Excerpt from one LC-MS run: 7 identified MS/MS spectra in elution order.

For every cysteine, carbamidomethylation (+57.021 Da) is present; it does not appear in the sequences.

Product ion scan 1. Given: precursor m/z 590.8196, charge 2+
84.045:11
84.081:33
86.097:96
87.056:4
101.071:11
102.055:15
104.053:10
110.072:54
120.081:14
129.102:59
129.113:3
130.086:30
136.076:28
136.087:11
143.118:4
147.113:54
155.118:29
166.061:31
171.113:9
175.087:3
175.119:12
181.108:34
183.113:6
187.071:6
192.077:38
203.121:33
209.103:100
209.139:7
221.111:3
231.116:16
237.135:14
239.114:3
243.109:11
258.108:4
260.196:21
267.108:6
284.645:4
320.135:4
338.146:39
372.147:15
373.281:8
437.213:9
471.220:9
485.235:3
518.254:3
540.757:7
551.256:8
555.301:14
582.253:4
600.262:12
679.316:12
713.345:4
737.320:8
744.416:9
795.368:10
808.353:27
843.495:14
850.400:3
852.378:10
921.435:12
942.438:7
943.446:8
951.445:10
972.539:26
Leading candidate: AHEVNQEIIK - very high
Error: -0.1 ppm
Backbone bonds with an ion: 9 of 9
Peak assignments:
mz,ion
84.045,E-H2O immonium
84.081,K-NH3 immonium
86.097,L/I immonium
87.056,N immonium
101.071,Q immonium
102.055,E immonium
110.072,H immonium
129.102,y1-H2O+
130.086,y1-NH3+
147.113,y1+
181.108,a2+
209.103,b2+
239.114,int HE-CO
243.109,int NQ
258.108,int QE
260.196,y2+
267.108,int HE
320.135,b3-H2O+
338.146,b3+
373.281,y3+
437.213,b4+
471.220,int EVNQ
485.235,int NQEI
551.256,b5+
555.301,y9++
679.316,b6+
744.416,y6+
808.353,b7+
843.495,y7+
921.435,b8+
972.539,y8+

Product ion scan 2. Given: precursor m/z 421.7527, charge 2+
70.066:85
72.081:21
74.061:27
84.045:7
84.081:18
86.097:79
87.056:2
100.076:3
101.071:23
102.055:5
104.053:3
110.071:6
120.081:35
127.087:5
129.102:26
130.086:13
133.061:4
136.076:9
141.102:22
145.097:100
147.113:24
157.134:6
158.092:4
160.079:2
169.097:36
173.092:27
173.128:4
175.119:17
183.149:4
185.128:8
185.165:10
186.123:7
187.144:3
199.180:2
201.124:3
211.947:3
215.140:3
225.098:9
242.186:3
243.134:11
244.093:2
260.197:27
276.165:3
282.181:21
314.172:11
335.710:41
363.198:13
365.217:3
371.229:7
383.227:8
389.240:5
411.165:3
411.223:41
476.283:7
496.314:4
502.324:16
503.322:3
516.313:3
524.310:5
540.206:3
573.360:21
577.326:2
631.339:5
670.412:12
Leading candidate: TAPALEIK - very high
Error: -0.1 ppm
Backbone bonds with an ion: 7 of 7
Peak assignments:
mz,ion
70.066,P immonium
74.061,a1+
84.045,E-H2O immonium
84.081,K-NH3 immonium
86.097,L/I immonium
102.055,E immonium
129.102,y1-H2O+
130.086,y1-NH3+
141.102,int AP-CO
145.097,a2+
147.113,y1+
157.134,int AL-CO
169.097,int AP
173.092,b2+
185.128,int AL
215.140,int LE-CO
242.186,y2-H2O+
243.134,int LE
260.197,y2+
282.181,int PAL
314.172,int ALE
335.710,y6++
371.229,y7++
389.240,y3+
411.223,int PALE
502.324,y4+
524.310,int PALEI
573.360,y5+
670.412,y6+

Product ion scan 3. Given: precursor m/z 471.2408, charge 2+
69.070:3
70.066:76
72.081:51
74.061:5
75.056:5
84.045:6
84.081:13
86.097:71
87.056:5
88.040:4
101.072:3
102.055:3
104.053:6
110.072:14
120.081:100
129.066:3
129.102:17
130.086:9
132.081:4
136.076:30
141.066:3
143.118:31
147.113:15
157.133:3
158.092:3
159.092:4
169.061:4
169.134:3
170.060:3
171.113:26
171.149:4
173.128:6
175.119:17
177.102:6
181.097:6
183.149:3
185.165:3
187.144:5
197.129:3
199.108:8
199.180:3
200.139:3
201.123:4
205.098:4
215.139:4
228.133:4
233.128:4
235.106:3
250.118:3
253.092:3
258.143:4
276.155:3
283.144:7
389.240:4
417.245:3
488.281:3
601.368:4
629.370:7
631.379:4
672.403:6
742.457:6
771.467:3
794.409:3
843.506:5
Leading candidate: FGNSFLEK - high
Error: +1.7 ppm
Backbone bonds with an ion: 5 of 7
Peak assignments:
mz,ion
84.045,E-H2O immonium
84.081,K-NH3 immonium
86.097,L/I immonium
87.056,N immonium
102.055,E immonium
120.081,F immonium
129.102,y1-H2O+
130.086,y1-NH3+
147.113,y1+
177.102,a2+
205.098,b2+
258.143,y2-H2O+
276.155,y2+
389.240,y3+
794.409,y7+

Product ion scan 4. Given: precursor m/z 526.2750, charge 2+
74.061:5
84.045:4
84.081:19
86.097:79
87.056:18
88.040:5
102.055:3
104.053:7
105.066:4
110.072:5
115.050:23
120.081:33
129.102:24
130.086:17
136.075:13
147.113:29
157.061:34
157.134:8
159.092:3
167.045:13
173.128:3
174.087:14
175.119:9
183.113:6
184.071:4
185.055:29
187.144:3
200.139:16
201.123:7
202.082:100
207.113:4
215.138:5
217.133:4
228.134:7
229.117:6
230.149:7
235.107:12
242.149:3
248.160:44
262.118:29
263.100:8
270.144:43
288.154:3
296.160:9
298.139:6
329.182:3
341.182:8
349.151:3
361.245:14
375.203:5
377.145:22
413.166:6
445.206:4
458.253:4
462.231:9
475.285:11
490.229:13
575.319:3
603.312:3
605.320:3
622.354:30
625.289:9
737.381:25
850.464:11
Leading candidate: SNLDFNITK - very high
Error: +0.8 ppm
Backbone bonds with an ion: 7 of 8
Peak assignments:
mz,ion
74.061,T immonium
84.081,K-NH3 immonium
86.097,L/I immonium
87.056,N immonium
88.040,D immonium
120.081,F immonium
129.102,y1-H2O+
130.086,y1-NH3+
147.113,y1+
174.087,a2+
184.071,b2-H2O+
185.055,b2-NH3+
187.144,int IT-CO
200.139,int NL-CO
201.123,int LD-CO
202.082,b2+
215.138,int IT
228.134,int NL
229.117,int LD
230.149,y2-H2O+
235.107,int DF-CO
248.160,y2+
262.118,int FN
263.100,int DF
298.139,b3-NH3+
329.182,int NIT
361.245,y3+
375.203,int FNI
377.145,int DFN
413.166,b4-NH3+
475.285,y4+
490.229,int NLDF
622.354,y5+
737.381,y6+
850.464,y7+

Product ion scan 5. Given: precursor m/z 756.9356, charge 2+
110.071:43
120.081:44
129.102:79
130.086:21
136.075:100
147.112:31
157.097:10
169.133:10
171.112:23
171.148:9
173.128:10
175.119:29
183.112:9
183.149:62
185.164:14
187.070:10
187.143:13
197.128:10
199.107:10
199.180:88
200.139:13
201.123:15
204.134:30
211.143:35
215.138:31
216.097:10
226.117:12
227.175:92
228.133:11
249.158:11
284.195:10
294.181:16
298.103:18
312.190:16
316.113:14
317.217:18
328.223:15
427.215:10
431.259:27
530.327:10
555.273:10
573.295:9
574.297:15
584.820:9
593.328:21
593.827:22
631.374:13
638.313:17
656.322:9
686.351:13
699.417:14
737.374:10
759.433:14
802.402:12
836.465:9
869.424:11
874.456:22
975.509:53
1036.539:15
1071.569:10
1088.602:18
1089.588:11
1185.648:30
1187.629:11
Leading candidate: ILTPLTDQTVNLGK - very high
Error: +0.5 ppm
Backbone bonds with an ion: 12 of 13
Peak assignments:
mz,ion
129.102,y1-H2O+
130.086,y1-NH3+
147.112,y1+
199.180,a2+
204.134,y2+
227.175,b2+
294.181,int LTP-H2O
312.190,int LTP
317.217,y3+
328.223,b3+
427.215,int PLTD
431.259,y4+
530.327,y5+
555.273,int PLTDQ
584.820,y11-NH3++
593.328,y11++
593.827,y11++ isotope
631.374,y6+
656.322,int PLTDQT
759.433,y7+
874.456,y8+
975.509,y9+
1071.569,y10-NH3+
1088.602,y10+
1185.648,y11+

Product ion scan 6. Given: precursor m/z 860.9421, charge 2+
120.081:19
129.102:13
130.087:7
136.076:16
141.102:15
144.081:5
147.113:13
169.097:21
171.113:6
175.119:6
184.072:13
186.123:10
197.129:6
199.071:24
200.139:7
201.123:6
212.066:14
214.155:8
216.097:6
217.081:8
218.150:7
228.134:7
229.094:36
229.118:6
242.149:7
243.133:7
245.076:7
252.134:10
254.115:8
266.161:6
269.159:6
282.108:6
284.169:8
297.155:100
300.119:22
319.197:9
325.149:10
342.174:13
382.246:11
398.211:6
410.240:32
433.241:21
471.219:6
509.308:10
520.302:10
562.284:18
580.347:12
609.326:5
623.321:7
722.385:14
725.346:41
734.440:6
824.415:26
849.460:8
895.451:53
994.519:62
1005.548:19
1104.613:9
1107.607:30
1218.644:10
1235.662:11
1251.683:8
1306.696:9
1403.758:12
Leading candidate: DTTPAQIVAVYENTAK - very high
Error: +1.0 ppm
Backbone bonds with an ion: 14 of 15
Peak assignments:
mz,ion
129.102,y1-H2O+
130.087,y1-NH3+
136.076,Y immonium
141.102,int PA-CO
147.113,y1+
169.097,int PA
171.113,int VA
199.071,b2-H2O+
200.139,y2-H2O+
201.123,y2-NH3+
214.155,int QI-CO
216.097,int NT
217.081,b2+
218.150,y2+
242.149,int QI
297.155,int PAQ
300.119,b3-H2O+
319.197,y3+
410.240,int PAQI
433.241,y4+
509.308,int PAQIV
562.284,y5+
580.347,int PAQIVA
609.326,y11-H2O++
725.346,y6+
824.415,y7+
895.451,y8+
994.519,y9+
1107.607,y10+
1218.644,y11-NH3+
1235.662,y11+
1306.696,y12+
1403.758,y13+

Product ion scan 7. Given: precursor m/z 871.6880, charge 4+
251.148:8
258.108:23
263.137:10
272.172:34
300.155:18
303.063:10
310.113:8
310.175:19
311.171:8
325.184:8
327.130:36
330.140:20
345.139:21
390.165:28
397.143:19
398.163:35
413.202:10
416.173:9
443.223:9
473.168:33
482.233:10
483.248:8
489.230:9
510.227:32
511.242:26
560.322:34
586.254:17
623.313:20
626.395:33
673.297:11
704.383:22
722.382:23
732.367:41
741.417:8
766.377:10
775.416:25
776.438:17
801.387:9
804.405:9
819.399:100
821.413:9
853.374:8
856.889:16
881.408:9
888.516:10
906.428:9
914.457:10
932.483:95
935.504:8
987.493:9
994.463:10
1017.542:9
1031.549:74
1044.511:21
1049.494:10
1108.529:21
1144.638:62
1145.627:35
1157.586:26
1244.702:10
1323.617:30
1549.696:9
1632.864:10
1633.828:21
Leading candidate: GTADAISQNIDFIDKFDPEYVLVLSGDHIYK - high
Error: -0.5 ppm
Backbone bonds with an ion: 10 of 30
Peak assignments:
mz,ion
251.148,int HI
258.108,int ADA
263.137,int YV
300.155,int DAI
310.113,int GDH
310.175,y2+
327.130,b4-H2O+
330.140,int SQN
345.139,b4+
390.165,int PEY
397.143,int SGDH
398.163,b5-H2O+
416.173,b5+
443.223,int ISQN
560.322,y4+
732.367,y6+
801.387,y7-H2O+
819.399,y7+
932.483,y8+
1031.549,y9+
1144.638,y10+
1632.864,y14+

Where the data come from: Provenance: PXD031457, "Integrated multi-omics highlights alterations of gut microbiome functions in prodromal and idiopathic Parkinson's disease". Multi-omics study (metagenomics, metatranscriptomics, metabolomics and metaproteomics) of fecal microbiomes from people with Parkinson's disease, people with idiopathic REM sleep behaviour disorder (a prodrome of Parkinson's disease) and healthy controls. These runs are label-free metaproteomics of stool samples, aimed at functional differences of the gut microbiome between the groups. The enzyme used for digestion was trypsin. Instrument for these spectra: Q Exactive HF.